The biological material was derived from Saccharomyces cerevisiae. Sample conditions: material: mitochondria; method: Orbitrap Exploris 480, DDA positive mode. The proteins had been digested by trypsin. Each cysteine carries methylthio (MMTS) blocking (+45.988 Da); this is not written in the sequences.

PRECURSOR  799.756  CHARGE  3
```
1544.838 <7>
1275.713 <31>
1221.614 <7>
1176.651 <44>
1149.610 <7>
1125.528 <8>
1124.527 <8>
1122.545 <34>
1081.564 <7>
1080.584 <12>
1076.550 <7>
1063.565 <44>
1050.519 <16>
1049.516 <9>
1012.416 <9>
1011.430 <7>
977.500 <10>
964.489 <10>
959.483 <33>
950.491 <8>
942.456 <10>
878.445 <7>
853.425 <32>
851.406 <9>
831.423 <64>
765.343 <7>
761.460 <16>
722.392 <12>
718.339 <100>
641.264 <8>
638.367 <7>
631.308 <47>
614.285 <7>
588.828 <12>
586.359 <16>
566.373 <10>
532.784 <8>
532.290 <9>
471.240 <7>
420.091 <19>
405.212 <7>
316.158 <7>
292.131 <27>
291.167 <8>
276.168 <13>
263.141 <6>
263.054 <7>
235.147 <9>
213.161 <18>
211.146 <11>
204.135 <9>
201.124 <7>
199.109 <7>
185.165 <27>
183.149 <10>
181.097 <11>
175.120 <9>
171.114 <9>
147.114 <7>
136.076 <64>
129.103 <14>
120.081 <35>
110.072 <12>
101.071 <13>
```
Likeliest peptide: VILGSDHMPILVYQISPEETR, probability 99%
Theoretical neutral mass: 2396.2410 Da | Bond coverage: 16 of 20 | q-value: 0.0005 | Species: Saccharomyces cerevisiae | Specificity: one end was not made by the enzyme
Marked peaks: 718.339: y6, 136.076: immonium Y, 831.423: y7, 631.308: y5, 1063.565: b10, 1176.651: b11, 1122.545: y9, 959.483: y8, 853.425: b8, 1275.713: b12, 292.131: int(YQ), 185.165: a2, 213.161: b2, 586.359: int(PILVY), 101.071: immonium Q, 276.168: y2, 588.828: b11(2+), 722.392: b7, 110.072: immonium H, 211.146: int(PI), 183.149: int(PI-CO), 942.456: y8-NH3, 964.489: y16(2+), 235.147: int(VY-CO), 171.114: int(LG), 175.120: y1, 532.290: b10(2+), 950.491: b9, 316.158: y5(2+), 1544.838: y13, 1221.614: y10, 1149.610: y20(2+), 201.124: int(IS), 614.285: y5-NH3, 638.367: b12(2+), 405.212: y3, 471.240: y8-H2O(2+), 263.141: int(VY)